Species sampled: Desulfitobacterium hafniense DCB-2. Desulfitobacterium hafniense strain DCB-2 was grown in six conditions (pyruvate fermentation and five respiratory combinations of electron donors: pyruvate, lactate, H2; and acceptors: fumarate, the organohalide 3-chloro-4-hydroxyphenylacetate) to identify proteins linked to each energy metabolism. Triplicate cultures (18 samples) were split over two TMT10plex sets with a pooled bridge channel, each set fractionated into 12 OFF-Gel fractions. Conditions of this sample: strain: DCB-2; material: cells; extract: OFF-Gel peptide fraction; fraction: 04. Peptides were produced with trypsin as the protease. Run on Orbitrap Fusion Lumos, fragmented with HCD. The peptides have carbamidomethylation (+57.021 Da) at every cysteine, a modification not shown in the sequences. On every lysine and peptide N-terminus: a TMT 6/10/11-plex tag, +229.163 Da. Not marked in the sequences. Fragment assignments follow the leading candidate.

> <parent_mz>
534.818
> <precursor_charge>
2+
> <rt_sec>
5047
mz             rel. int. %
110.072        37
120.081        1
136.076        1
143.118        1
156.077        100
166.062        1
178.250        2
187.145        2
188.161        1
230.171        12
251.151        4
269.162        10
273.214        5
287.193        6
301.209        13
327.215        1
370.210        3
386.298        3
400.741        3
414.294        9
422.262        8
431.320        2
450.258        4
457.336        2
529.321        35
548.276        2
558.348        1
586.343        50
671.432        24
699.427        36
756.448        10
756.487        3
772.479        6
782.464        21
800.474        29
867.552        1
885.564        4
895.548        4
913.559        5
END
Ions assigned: 156.077 y1 +H, 269.162 y2 +L, 370.210 y3 +T, 301.209 b1 +A, 414.294 b2 +L, 529.321 b3 +D, 586.343 b4 +G, 699.427 b5 +I, 800.474 b6 +T, 913.559 b7 +L, 251.151 y2-H2O, 782.464 b6-H2O, 895.548 b7-H2O, 273.214 a1, 386.298 a2, 558.348 a4, 671.432 a5, 772.479 a6, 885.564 a7, 110.072 H immonium, 230.171 tag ion
Proposed peptides:
1. ALDGITLH, probability 99%
Modified residues: only the fixed ones | Chemical formula: C45[13C]4H82N11[15N]O14 | Cleavages seen: 7 of 7 | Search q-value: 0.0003 | Protein match: Rqc2 homolog RqcH (rqcH, B8FSE3) | Measured neutral mass: 1067.621 Da | Termini: one end was not made by the enzyme | Residues whose order the peaks leave open: none